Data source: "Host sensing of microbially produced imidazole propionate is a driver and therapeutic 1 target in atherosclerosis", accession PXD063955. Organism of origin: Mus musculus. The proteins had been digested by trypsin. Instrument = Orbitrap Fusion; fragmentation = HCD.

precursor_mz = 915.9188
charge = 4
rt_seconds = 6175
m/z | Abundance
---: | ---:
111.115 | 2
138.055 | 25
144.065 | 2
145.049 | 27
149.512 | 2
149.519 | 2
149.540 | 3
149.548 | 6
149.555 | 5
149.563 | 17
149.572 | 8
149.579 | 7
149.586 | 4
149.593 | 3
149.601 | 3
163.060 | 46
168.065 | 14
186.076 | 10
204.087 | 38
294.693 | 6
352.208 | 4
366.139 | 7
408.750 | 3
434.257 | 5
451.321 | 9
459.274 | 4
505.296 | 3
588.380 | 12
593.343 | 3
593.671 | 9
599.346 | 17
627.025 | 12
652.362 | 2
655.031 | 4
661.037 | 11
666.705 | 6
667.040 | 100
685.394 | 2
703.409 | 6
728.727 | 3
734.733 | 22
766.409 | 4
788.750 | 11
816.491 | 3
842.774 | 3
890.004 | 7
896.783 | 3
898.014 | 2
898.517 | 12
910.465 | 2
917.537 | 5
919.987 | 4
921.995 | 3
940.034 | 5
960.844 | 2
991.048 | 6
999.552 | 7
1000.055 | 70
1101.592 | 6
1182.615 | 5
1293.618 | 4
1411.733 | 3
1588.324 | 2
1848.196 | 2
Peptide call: (+304.21)-EAFN(+1864.63)ITLDHK(+304.21) - high, 90%
Modifications: a TMTpro tag on the N-terminus, an N-glycan of composition HexNAc2Hex9 on N4 and a TMTpro tag on K10
Formula: C139[13C]14H248N18[15N]4O78
Calculated monoisotopic mass: 3659.6467 Da
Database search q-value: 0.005
Taxon: Mus musculus
Observed mass: 3659.646 Da
Matched peaks: oxonium HexNAc fragment at 138.055, oxonium HexNAc fragment at 144.065, oxonium HexNAc-2H2O at 168.065, oxonium HexNAc-H2O at 186.076, oxonium HexNAc at 204.087, y(2)^2+ at 294.693, y(3)^2+ at 352.208, oxonium HexHexNAc at 366.139, y(4)^2+ at 408.750, b(1) at 434.257, y(1) at 451.321, y(5)^2+ at 459.274, b(2) at 505.296, y(2) at 588.380, Y0^3+ at 599.346, b(3) at 652.362, Y1^3+ at 667.040, y(3)-18 at 685.394, y(3) at 703.409, Y2^3+ at 734.733, b(4) at 766.409, Y3^3+ at 788.750, y(4) at 816.491, Y4^3+ at 842.774, Y5^3+ at 896.783, Y0^2+ at 898.517, y(5) at 917.537, Y1^2+ at 1000.055, Y2^2+ at 1101.592, Y3^2+ at 1182.615